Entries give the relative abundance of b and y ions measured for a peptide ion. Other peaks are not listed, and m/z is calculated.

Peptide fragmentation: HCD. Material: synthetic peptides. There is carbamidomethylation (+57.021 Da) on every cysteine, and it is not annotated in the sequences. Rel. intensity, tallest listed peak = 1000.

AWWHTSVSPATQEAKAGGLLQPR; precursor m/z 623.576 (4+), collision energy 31
BEGIN PEAKS
peak 175.1190 / 527 y1
peak 258.1237 / 173 b2
peak 272.1717 / 979 y2
peak 400.2303 / 444 y3
peak 505.8089 / 167 y10++
peak 512.9546 / 516 y15+++
peak 570.3302 / 344 y11++
peak 581.2619 / 132 b4
peak 634.3595 / 300 y12++
peak 682.3096 / 286 b5
peak 684.8834 / 979 y13++
peak 720.4019 / 543 y14++
peak 740.4413 / 950 y7
peak 768.9283 / 935 y15++
peak 811.4785 / 1000 y8
peak 868.4100 / 170 b7
peak 939.5734 / 169 y9
peak 955.4421 / 197 b8
peak 1010.6105 / 276 y10
peak 1139.6531 / 142 y11
END PEAKS

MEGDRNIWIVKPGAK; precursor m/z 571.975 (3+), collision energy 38
BEGIN PEAKS
peak 147.1128 / 229 y1
peak 218.1499 / 92 y2
peak 261.0904 / 52 b2
peak 275.1714 / 124 y3
peak 352.1451 / 18 b6++
peak 372.2242 / 1000 y4
peak 500.3191 / 167 y5
peak 501.7267 / 31 b8++
peak 558.2687 / 17 b9++
peak 589.2399 / 40 b5
peak 599.3875 / 167 y6
peak 641.3931 / 16 y11++
peak 703.2828 / 159 b6
peak 712.4716 / 125 y7
peak 727.4174 / 109 y13++
peak 791.9387 / 81 y14++
peak 816.3669 / 209 b7
peak 898.5509 / 29 y8
peak 1002.4462 / 94 b8
END PEAKS

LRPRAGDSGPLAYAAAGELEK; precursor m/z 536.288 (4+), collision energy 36
BEGIN PEAKS
peak 147.1128 / 79 y1
peak 175.1203 / 20 b4+++
peak 270.1924 / 30 b2
peak 276.1554 / 61 y2
peak 285.1595 / 6 b8+++
peak 323.6740 / 10 y6++
peak 383.7196 / 175 b7++
peak 389.2395 / 91 y3
peak 397.8913 / 8 b12+++
peak 427.2356 / 19 b8++
peak 455.7463 / 357 b9++
peak 504.2727 / 88 b10++
peak 518.2820 / 39 y4
peak 560.8147 / 507 b11++
peak 575.3035 / 201 y5
peak 596.3333 / 1000 b12++
peak 646.3406 / 215 y6
peak 677.8649 / 306 b13++
peak 713.3835 / 93 b14++
peak 717.3777 / 264 y7
peak 748.9020 / 16 b15++
peak 766.4318 / 14 b7
peak 788.4149 / 153 y8
peak 877.4526 / 7 b18++
peak 951.4782 / 29 y9
peak 1022.5153 / 10 y10
peak 1191.6593 / 9 b12
END PEAKS

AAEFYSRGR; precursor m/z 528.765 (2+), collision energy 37
BEGIN PEAKS
peak 143.0815 / 1000 b2
peak 175.1190 / 251 y1
peak 232.1404 / 219 y2
peak 238.1404 / 38 y4++
peak 272.1241 / 590 b3
peak 319.6721 / 111 y5++
peak 388.2415 / 32 y3
peak 393.2063 / 947 y6++
peak 419.1925 / 86 b4
peak 457.7276 / 391 y7++
peak 475.2736 / 139 y4
peak 493.2462 / 476 y8++
peak 582.2559 / 13 b5
peak 638.3369 / 206 y5
peak 785.4053 / 177 y6
peak 825.3890 / 44 b7
peak 882.4105 / 56 b8
peak 914.4479 / 101 y7
peak 985.4850 / 30 y8
END PEAKS

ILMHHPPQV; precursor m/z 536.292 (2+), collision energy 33
BEGIN PEAKS
peak 118.0863 / 25 y1
peak 227.1754 / 216 b2
peak 246.1448 / 39 y2
peak 343.1976 / 175 y3
peak 357.6877 / 21 y6++
peak 365.1969 / 23 b6++
peak 423.2080 / 99 y7++
peak 440.2504 / 1000 y4
peak 477.7525 / 101 b8++
peak 479.7500 / 107 y8++
peak 495.2748 / 83 b4
peak 577.3093 / 113 y5
peak 632.3337 / 167 b5
peak 714.3682 / 92 y6
peak 729.3865 / 33 b6
peak 845.4087 / 195 y7
peak 954.4978 / 10 b8
peak 958.4927 / 63 y8
END PEAKS

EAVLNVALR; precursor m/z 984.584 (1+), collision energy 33
BEGIN PEAKS
peak 175.1190 / 1000 y1
peak 201.0870 / 130 b2
peak 288.2030 / 122 y2
peak 300.1554 / 483 b3
peak 359.2401 / 178 y3
peak 413.2395 / 186 b4
peak 458.3085 / 131 y4
peak 527.2824 / 422 b5
peak 572.3515 / 119 y5
peak 626.3508 / 395 b6
peak 685.4355 / 69 y6
peak 697.3879 / 176 b7
peak 810.4720 / 73 b8
peak 855.5411 / 524 y8
END PEAKS